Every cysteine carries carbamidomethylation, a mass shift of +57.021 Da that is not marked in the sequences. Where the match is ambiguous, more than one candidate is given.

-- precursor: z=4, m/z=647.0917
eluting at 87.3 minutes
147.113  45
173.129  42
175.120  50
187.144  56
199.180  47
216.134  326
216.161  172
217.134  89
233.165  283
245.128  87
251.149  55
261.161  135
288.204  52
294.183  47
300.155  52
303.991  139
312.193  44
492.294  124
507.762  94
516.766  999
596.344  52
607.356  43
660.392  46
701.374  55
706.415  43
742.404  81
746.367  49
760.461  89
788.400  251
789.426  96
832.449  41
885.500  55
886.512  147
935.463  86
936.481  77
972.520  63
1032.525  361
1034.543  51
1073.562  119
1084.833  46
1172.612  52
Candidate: ILSHGVTSFCPTLVTSPLEVYHK (90%)
PTMs: only the fixed ones
Precursor error: +0.7 ppm
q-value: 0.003
Source protein: N-acetylglucosamine-6-phosphate deacetylase (AMDHD2, A7MBC0)
Protein positions: 98-120
Protein's organism: Bos taurus
Assigned peaks: 147.113 [y1], 199.180 [a2], 217.134 [b4-H2O(2+)], 607.356 [b6], 742.404 [y13(2+)], 885.500 [y7], 972.520 [y8], 1073.562 [y9], 1172.612 [y10]

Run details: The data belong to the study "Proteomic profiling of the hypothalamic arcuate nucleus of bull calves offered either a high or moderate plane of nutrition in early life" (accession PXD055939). The sample was prepared from Bos taurus. Conditions of this sample: material: hypothalamic arcuate nucleus. Peptides were generated by digestion with trypsin. For these measurements the instrument was Q Exactive HF and fragmentation was done by HCD.